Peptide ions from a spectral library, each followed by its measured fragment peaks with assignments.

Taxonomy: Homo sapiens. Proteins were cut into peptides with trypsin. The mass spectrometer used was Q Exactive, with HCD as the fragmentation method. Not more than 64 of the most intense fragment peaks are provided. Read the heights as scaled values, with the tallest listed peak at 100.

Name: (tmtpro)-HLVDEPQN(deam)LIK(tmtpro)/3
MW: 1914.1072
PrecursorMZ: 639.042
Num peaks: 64
102.055 4 imm(E)
110.071 17 imm(H)
115.087 14
120.081 5
181.097 5
185.091 3
185.164 15 internal-LV-CO
198.123 7 internal-PQ-CO
201.123 4
207.642 10
209.091 5 internal-EP-H2O
213.159 9 internal-LV
221.640 16 b1(2+)
226.118 21 internal-PQ
227.102 5 internal-EP
230.170 10
233.180 6
244.092 9 internal-QN(deam)
245.076 4 internal-DE
264.184 4
269.160 3
278.182 20 b2(2+)
282.108 6
305.213 12 tag ion
313.718 6
321.208 9
324.118 10 internal-DEP-H2O
327.716 5 b3(2+)
337.150 4
341.145 54 internal-PQN(deam)
342.128 6 internal-DEP
357.176 3 internal-QN(deam)L
371.155 6
385.229 39 b4(2+)
388.287 5
392.734 4
414.278 20 a1
426.234 4
435.752 5
440.745 3 b5-H2O(2+)
441.270 4
442.272 100 b1
449.750 11 b5(2+)
450.316 5
451.319 85 y1
452.176 4
454.228 6 internal-PQN(deam)L
498.276 4 b6(2+)
506.790 3
527.361 7 a2
555.356 44 b2
564.402 44 y2
580.361 4
619.819 6 b8(2+)
626.429 4 a3
647.403 7
654.424 19 b3
677.486 15 y3
706.367 6
769.450 33 b4
792.513 16 y4
870.498 7 a5
898.493 24 b5
903.544 5 y5-NH3
P(correct): 99%